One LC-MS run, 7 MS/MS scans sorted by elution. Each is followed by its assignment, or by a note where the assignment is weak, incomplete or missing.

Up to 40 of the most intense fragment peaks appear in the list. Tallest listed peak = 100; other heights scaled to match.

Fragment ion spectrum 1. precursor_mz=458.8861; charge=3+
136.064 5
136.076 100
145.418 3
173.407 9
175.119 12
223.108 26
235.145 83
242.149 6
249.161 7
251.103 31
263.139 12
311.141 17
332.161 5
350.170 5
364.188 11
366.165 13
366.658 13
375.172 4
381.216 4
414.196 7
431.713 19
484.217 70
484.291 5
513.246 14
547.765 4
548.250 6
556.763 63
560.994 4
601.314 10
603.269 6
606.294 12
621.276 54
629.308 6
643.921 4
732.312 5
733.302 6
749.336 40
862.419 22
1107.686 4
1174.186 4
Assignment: YVSYLQHPN(-17.03)DR
Reliability: 0.70
Other candidates: something else (0.30)
Fragment matches:
136.076 imm Y
175.119 y1
223.108 int SY-CO
235.145 a2
242.149 int LQ
251.103 int SY
263.139 b2
311.141 y5 2+
332.161 b3-H2O
350.170 b3
364.188 int SYL
366.165 y6-H2O 2+
366.658 y6-NH3 2+
375.172 y6 2+
431.713 y7 2+
484.217 y4
513.246 y8 2+
548.250 y9-NH3 2+
556.763 y9 2+
603.269 y5-H2O
606.294 y10 2+
621.276 y5
732.312 y6-NH3
749.336 y6
862.419 y7

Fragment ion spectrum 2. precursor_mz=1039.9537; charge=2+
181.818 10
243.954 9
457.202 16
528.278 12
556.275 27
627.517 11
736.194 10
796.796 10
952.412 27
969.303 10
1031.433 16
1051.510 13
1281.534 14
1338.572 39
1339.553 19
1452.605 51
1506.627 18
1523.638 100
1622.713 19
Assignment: AAGGEAVANGDDVSSW(+31.99)EGAQR
Reliability: 0.35
Other candidates: something else (0.65)
Fragment matches:
457.202 b6
528.278 a7
556.275 b7
952.412 y8
1031.433 parent-NH3 2+
1281.534 y11
1338.572 y12
1452.605 y13
1506.627 y14-NH3
1523.638 y14
1622.713 y15

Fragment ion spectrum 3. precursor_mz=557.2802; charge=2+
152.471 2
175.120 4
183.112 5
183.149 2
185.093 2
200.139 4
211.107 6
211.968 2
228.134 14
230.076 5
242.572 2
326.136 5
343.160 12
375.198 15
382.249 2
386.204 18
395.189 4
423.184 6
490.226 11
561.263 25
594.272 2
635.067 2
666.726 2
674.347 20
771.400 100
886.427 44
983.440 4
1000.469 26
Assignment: INDPLADAER
Reliability: 0.99
Calculated monoisotopic mass: 1112.5462 Da; Bond coverage: 8 of 9; Protein: Protein GrpE (grpE, A0A0D8FVC0); Termini: one end was not made by the enzyme
Fragment matches:
175.120 y1
200.139 a2
211.107 b2-NH3
228.134 b2
230.076 int ND
326.136 b3-NH3
343.160 b3
375.198 y3
386.204 y7 2+
423.184 b4-NH3
490.226 y4
561.263 y5
674.347 y6
771.400 y7
886.427 y8
983.440 y9-NH3
1000.469 y9

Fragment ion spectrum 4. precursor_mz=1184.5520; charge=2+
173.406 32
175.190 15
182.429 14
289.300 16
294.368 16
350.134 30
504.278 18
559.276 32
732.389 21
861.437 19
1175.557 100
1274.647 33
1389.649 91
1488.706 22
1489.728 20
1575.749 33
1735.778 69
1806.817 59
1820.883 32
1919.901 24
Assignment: GYEVIAC(+57.02)SVDVGQQ(+0.98)EDLTEVR
Reliability: 0.60
Other candidates: GYEVIAC(+57.02)SVDVGQ(+0.98)QEDLTEVR (0.40)
The fragments leave the site open.
Protein: Argininosuccinate synthase (argG, A0A0D8FSV4)
Fragment matches for the leading candidate:
350.134 b3
504.278 y4
732.389 y6
861.437 y7
1175.557 y10
1389.649 y12
1488.706 y13
1575.749 y14
1735.778 y15
1806.817 y16
1919.901 y17

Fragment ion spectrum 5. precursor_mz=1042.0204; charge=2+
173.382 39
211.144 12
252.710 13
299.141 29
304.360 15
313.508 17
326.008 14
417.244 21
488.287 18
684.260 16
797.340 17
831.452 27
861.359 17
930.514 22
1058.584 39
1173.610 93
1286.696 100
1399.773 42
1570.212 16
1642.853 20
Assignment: YYGGN(+0.98)QIIDQVETLAIER
Reliability: 0.50
Other candidates: YYGGNQ(+0.98)IIDQVETLAIER (0.45)
The fragments leave the site open.
Protein: Serine hydroxymethyltransferase (glyA, A0A0D8FYN4)
Fragment matches for the leading candidate:
299.141 a2
417.244 y3
488.287 y4
684.260 b6
797.340 b7
831.452 y7
930.514 y8
1058.584 y9
1173.610 y10
1286.696 y11
1399.773 y12
1642.853 y14

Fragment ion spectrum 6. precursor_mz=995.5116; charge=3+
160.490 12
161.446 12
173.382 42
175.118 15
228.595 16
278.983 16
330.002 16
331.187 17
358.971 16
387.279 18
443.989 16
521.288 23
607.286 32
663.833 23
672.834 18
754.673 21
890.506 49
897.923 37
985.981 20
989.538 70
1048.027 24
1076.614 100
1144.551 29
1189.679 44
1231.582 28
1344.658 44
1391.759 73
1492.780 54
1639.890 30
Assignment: LQEM(+15.99)RPGQSTSLFTSDLSVNEFLLVR isolated at M+1
Reliability: 0.55
Other candidates: LQEMRP(+15.99)GQSTSLFTSDLSVNEFLLVR isolated at M+1 (0.30)
The fragments leave the site open.
Protein: Heavy metal-binding domain-containing protein (FEAC_28580, A0A0D8FQK1)
Fragment matches for the leading candidate:
175.118 y1
387.279 y3
607.286 b11-H2O 2+
663.833 b12-H2O 2+
672.834 b12 2+
890.506 y7
897.923 b16 2+
1076.614 y9
1144.551 b10
1189.679 y10
1231.582 b11
1344.658 b12
1391.759 y12
1492.780 y13
1639.890 y14

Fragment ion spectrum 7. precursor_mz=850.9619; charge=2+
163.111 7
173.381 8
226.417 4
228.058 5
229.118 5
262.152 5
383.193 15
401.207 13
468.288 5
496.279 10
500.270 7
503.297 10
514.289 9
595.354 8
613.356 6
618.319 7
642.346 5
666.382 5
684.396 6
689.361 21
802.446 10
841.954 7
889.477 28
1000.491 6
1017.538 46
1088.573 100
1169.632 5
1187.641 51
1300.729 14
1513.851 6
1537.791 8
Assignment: LDATLVAQSIADQISR
Reliability: 0.99
Calculated monoisotopic mass: 1699.9105 Da; Bond coverage: 11 of 15; Protein: Small ribosomal subunit protein uS3 (rpsC, A0A0D8FWT4); Termini: one end was not made by the enzyme
Fragment matches:
229.118 b2
262.152 y2
383.193 b4-H2O
401.207 b4
496.279 b5-H2O
500.270 y9-H2O 2+
503.297 y4
514.289 b5
595.354 b6-H2O
613.356 b6
618.319 y5
666.382 b7-H2O
684.396 b7
689.361 y6
802.446 y7
841.954 parent-H2O 2+
889.477 y8
1017.538 y9
1088.573 y10
1169.632 y11-H2O
1187.641 y11
1300.729 y12

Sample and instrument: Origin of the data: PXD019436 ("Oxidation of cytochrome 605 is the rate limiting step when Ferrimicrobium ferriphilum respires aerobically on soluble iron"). This sample is of Ferrimicrobium acidiphilum DSM 19497 origin. The sample: strain: DSM 19497; material: cells. Digestion of the proteins employed trypsin. Tandem mass spectra were obtained on Orbitrap Fusion by means of HCD fragmentation.